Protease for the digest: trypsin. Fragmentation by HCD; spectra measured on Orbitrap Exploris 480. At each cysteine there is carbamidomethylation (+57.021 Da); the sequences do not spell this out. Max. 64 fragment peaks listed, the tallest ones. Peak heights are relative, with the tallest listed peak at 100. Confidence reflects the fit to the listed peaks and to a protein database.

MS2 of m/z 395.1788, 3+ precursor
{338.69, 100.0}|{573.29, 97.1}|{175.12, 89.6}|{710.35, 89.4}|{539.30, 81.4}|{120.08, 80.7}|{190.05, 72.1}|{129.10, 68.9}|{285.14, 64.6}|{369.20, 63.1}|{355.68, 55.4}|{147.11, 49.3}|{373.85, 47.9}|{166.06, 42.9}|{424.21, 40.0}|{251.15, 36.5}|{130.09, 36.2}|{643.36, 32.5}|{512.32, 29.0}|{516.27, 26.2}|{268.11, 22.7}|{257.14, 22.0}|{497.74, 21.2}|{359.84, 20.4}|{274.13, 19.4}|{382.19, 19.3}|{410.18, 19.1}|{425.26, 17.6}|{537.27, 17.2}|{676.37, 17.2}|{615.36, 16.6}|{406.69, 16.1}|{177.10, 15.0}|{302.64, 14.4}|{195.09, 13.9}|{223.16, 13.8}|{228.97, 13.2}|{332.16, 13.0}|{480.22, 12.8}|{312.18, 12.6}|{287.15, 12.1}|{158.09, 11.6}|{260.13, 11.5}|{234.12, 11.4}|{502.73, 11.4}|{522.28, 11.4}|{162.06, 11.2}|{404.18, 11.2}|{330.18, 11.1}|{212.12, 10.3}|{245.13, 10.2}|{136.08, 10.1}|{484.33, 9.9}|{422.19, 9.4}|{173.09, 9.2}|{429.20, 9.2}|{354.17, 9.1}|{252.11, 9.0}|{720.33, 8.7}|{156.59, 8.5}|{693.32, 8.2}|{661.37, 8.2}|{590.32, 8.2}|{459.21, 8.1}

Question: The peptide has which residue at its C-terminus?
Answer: Arginine, written R.

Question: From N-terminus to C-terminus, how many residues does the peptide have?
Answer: Its length is 9 residues.

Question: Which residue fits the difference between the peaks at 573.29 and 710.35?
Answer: The match is histidine (H): gap 137.06, residue mass 137.06.

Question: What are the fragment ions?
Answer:
y1 175.12
y2 312.18
y2++ 156.59
y3 369.20
y4 516.27
y5 573.29
y5++ 287.15
y6 710.35
y6++ 355.68
y7++ 424.21
y8++ 497.74
y8+++ 332.16
b1 190.05
y1-NH3 158.09
y6-NH3 693.32
b3-CH4SO 410.18
a1 162.06
precursor-CH4SO+++ 373.85
internal-FHH 422.19
F immonium 120.08

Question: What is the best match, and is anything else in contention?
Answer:
1) [Acetyl]-M[Oxidation]FHHGFGHR | 0.99